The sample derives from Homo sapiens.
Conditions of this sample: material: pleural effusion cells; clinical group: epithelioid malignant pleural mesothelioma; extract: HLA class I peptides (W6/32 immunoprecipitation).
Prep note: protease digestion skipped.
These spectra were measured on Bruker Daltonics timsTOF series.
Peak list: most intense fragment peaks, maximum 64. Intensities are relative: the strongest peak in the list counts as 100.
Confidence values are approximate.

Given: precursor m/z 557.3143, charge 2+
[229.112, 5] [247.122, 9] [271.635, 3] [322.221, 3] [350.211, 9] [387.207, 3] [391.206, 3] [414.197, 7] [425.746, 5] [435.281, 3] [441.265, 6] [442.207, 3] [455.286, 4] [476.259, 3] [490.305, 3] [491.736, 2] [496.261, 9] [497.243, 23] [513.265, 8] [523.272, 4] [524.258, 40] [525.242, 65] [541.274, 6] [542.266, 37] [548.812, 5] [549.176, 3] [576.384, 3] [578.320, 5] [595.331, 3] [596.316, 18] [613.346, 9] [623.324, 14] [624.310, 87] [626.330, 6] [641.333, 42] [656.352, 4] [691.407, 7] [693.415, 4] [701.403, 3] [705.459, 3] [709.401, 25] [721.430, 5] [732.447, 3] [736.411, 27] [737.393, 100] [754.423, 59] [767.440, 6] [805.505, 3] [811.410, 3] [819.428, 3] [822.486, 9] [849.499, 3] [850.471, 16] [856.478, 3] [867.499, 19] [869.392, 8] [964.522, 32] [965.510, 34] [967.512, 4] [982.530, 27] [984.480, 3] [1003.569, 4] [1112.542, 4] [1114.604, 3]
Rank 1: QYLHVLLDL
How sure: firm, 99%
Molecular formula: C53H84N12O14
Cleavages seen: 7 of 8
Protein: Symplekin (SYMPK, Q92797)
Location: 712-720
Order not shown by the fragments: Q1-Y2
Annotation:
| m/z | ion |
|---|---|
| 229.11 | y2-18 |
| 247.12 | y2 |
| 271.64 | b4^2 |
| 350.21 | internal LHV |
| 387.21 | b3-18 |
| 425.75 | b7-17^2 |
| 441.27 | internal VLLD |
| 455.29 | y4-18 |
| 524.26 | b4-18 |
| 525.24 | b4-17 |
| 542.27 | b4 |
| 548.81 | parent-17^2 |
| 613.35 | a5 |
| 623.32 | b5-18 |
| 624.31 | b5-17 |
| 641.33 | b5 |
| 691.41 | y6-18 |
| 709.40 | y6 |
| 736.41 | b6-18 |
| 737.39 | b6-17 |
| 754.42 | b6 |
| 822.49 | y7 |
| 849.50 | b7-18 |
| 850.47 | b7-17 |
| 867.50 | b7 |
| 964.52 | b8-18 |
| 965.51 | b8-17 |
| 982.53 | b8 |